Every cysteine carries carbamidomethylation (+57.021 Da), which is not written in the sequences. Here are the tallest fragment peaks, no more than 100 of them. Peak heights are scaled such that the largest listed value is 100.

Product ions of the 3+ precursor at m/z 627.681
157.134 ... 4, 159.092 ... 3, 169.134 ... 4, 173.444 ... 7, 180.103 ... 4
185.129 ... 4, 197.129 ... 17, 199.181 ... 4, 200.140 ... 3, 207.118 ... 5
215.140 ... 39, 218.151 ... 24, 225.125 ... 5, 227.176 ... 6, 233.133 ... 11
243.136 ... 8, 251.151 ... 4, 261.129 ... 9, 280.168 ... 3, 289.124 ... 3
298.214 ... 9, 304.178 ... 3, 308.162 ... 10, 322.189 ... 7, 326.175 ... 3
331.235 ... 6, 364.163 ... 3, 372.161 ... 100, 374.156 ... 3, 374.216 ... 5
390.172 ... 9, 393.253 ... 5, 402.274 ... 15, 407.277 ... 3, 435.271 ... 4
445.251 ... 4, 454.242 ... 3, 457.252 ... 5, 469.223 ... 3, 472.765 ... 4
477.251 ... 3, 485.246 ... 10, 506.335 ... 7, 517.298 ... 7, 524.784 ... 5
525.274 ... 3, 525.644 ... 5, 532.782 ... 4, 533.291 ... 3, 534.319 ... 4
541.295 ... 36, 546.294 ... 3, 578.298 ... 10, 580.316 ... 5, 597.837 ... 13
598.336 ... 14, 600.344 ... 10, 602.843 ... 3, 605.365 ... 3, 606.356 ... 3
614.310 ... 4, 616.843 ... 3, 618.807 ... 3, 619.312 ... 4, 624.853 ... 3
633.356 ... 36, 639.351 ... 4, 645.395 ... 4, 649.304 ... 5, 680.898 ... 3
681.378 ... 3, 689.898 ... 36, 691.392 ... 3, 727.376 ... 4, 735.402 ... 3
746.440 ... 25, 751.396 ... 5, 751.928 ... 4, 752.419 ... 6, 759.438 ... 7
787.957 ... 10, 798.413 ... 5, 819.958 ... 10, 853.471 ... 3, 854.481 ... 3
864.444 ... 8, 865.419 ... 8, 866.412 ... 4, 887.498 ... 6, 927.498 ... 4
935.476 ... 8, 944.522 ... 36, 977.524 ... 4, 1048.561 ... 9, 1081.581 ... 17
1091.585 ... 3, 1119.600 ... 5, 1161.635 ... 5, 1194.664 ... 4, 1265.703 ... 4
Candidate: ELM[Oxidation]LLALHGQNKDALAK
Estimated confidence: very strong
Chemical formula: C82H141N23O25S | Calculated mass: 1880.0190 Da | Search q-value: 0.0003 | Protein match: DegT/DnrJ/EryC1/StrS aminotransferase family protein (HMPREF0397_1958, D5RFH3) | Residues: 232-248 | Order taken from the database: E1-L2, A16-K17
Ion assignments: 218.151 is y2, 331.235 is y3, 402.274 is y4, 517.298 is y5, 645.395 is y6, 759.438 is y7, 887.498 is y8, 944.522 is y9, 472.765 is y9 2+, 1081.581 is y10, 541.295 is y10 2+, 1194.664 is y11, 597.837 is y11 2+, 1265.703 is y12, 633.356 is y12 2+, 689.898 is y13 2+, 746.440 is y14 2+, 819.958 is y15 2+, 243.136 is b2, 390.172 is b3, 200.140 is y2-H2O, 927.498 is y9-NH3, 532.782 is y10-NH3 2+, 680.898 is y13-H2O 2+, 681.378 is y13-NH3 2+, 787.957 is y15-CH4SO 2+, 225.125 is b2-H2O, 326.175 is b3-CH4SO, 372.161 is b3-H2O, 485.246 is b4-H2O, 598.336 is b5-H2O, 215.140 is a2, 157.134 is internal LA-CO, 185.129 is internal LA, 199.181 is internal LL-CO, 227.176 is internal LL, 233.133 is internal LM[Oxidation]-CO, 251.151 is internal LH, 261.129 is internal LM[Oxidation], 298.214 is internal LLA, 322.189 is internal ALH, 435.271 is internal LALH, 445.251 is internal M[Oxidation]LLA

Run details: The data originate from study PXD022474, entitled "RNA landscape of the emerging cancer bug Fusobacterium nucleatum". Organism(s): Fusobacterium nucleatum subsp. nucleatum ATCC 23726. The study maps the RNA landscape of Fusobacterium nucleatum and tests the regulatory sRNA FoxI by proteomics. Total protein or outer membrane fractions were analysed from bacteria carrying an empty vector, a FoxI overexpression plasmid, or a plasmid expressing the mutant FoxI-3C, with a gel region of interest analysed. Sample conditions: strain: ATCC 23726. Digest: trypsin. The fragmentation method was HCD, and the measurements were made on Orbitrap Fusion.